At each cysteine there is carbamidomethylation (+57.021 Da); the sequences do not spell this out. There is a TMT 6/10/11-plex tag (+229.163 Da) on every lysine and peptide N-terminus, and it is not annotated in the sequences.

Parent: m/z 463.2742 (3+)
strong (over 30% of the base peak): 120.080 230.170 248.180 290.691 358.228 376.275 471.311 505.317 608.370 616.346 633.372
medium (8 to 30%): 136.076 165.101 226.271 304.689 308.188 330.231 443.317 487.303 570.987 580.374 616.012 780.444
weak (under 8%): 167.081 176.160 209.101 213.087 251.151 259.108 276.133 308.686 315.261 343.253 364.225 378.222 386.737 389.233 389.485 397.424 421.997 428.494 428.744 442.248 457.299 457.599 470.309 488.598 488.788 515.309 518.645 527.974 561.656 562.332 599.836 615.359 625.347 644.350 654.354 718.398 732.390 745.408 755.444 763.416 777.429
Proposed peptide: QLHFQEK - 0.99
Calculated monoisotopic mass: 1386.8025 Da; Share of listed intensity explained: 66%; Bonds covered: 6 of 6; Protein match: SEC23-interacting protein (SEC23IP, Q9Y6Y8); Position in protein: 617-623; Species: Homo sapiens
Fragment annotation: 376.275 is y(1); 505.317 is y(2); 633.372 is y(3); 780.444 is y(4); 358.228 is b(1); 471.311 is b(2); 608.370 is b(3); 304.689 is b(3)^2; 755.444 is b(4); 378.222 is b(4)^2; 442.248 is b(5)^2; 487.303 is y(2)-18; 615.359 is y(3)-18; 616.346 is y(3)-17; 308.188 is y(3)-18^2; 763.416 is y(4)-17; 330.231 is a(1); 443.317 is a(2); 580.374 is a(3); 457.599 is precursor-17^3; 251.151 is internal-LH; 276.133 is internal-FQ; 120.080 is F immonium; 230.170 is cleaved tag

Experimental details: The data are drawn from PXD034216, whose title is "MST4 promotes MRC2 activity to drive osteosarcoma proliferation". Species: Homo sapiens. Recorded for this sample: strain: SaOS-2; material: osteosarcoma cells; tmt mix: MST4 overexpression and empty vector control, three replicates each. The digestion used trypsin. Instrument: Orbitrap Fusion (fragmentation by HCD).